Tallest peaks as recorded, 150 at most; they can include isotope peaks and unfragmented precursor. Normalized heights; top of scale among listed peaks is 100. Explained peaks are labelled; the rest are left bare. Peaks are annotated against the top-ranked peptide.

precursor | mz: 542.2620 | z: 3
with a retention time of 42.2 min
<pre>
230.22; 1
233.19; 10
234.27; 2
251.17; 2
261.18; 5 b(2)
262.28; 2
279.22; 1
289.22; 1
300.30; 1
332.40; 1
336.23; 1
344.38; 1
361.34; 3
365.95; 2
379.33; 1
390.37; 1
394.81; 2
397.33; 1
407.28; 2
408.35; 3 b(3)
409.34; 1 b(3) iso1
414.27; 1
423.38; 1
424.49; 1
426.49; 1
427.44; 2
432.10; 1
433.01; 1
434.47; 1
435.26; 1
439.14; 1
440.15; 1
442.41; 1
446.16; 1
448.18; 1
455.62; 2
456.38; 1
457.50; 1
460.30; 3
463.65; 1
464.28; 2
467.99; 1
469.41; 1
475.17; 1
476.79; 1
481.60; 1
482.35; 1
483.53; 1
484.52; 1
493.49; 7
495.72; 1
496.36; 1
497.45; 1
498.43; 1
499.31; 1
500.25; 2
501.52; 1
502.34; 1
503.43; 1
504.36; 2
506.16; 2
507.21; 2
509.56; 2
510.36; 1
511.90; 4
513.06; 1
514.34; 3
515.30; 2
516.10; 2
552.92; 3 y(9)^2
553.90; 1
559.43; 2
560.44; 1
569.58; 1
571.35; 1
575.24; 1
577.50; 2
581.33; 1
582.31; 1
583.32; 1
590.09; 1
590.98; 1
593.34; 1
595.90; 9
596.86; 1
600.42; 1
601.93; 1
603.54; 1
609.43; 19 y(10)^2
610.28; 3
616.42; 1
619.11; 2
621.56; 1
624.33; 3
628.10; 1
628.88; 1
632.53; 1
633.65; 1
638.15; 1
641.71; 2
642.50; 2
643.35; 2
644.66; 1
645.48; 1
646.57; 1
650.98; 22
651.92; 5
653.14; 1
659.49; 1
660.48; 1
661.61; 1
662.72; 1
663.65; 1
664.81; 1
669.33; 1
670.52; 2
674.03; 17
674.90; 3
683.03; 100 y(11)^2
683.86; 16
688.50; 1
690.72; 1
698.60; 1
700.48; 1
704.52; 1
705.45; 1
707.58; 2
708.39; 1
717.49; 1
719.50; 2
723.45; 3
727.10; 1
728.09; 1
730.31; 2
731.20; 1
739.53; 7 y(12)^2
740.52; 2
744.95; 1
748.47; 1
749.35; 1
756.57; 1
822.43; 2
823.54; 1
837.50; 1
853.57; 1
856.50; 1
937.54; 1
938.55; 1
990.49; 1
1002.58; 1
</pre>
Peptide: FIM(+15.99)LNLM(+15.99)HETTDK [0.99]
PTMs: oxidation on M3 and oxidation on M7
Elemental formula: C70H113N17O23S2
Calculated monoisotopic mass: 1623.7637 Da
Matched intensity: 36%
Bonds covered: 4 of 12
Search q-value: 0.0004
From protein: Anterior gradient protein 3 (AGR3, Q8TD06)
Residues: 95-107
Order not fixed by the main ion series: N5-K13

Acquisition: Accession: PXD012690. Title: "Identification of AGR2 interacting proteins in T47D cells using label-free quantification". The origin of the sample is Homo sapiens. Conditions of this sample: strain: T47D; material: cell lysate pull-down eluate; medium: DMEM high glucose with 10% fetal bovine serum. Digestion enzyme: trypsin. Mass spectrometer LTQ Orbitrap Velos, fragmentation CID. Fragment m/z values are accurate only to about 0.5.